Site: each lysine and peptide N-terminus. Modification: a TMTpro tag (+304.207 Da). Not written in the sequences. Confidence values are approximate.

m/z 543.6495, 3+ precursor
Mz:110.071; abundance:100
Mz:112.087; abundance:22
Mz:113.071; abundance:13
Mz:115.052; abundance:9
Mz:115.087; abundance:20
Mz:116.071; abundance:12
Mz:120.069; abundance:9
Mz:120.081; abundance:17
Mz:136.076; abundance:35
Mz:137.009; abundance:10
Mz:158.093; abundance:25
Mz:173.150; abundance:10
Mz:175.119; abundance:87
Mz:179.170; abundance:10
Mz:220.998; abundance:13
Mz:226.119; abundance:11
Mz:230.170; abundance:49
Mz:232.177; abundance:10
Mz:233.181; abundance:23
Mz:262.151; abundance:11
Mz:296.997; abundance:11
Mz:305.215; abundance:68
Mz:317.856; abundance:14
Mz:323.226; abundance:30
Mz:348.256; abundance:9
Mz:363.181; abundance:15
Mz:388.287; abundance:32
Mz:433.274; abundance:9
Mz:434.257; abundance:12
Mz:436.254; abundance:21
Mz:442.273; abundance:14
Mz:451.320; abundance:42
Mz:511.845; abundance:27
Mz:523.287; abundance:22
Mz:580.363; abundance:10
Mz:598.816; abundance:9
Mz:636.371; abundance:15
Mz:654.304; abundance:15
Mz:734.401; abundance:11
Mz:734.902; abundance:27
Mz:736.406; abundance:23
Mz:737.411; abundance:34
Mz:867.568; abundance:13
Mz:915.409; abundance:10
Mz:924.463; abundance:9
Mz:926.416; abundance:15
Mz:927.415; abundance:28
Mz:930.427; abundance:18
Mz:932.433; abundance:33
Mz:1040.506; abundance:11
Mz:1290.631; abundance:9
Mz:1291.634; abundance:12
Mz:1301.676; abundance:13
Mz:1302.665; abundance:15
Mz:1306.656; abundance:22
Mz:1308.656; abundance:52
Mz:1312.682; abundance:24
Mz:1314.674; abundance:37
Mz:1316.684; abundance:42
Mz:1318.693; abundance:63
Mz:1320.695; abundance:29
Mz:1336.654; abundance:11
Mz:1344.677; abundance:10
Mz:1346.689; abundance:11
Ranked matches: {"MSLQEREK": "90%"}
PTMs: only the fixed ones | Mass error: +3.3 ppm | Cleavages seen: 5 of 7 | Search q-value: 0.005 | Protein's organism: Homo sapiens
Fragment ions:
m/z 112.087: R-NH3 immonium
m/z 305.215: cleaved tag
m/z 436.254: b1
m/z 451.320: y1
m/z 523.287: b2
m/z 580.363: y2
m/z 636.371: b3

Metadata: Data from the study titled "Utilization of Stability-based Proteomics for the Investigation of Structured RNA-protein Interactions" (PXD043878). Sample species: Homo sapiens. Conditions of this sample: strain: LNCaP; material: nuclear lysate. Protein cleavage by trypsin. Instrument and fragmentation method: Orbitrap Exploris 480, HCD.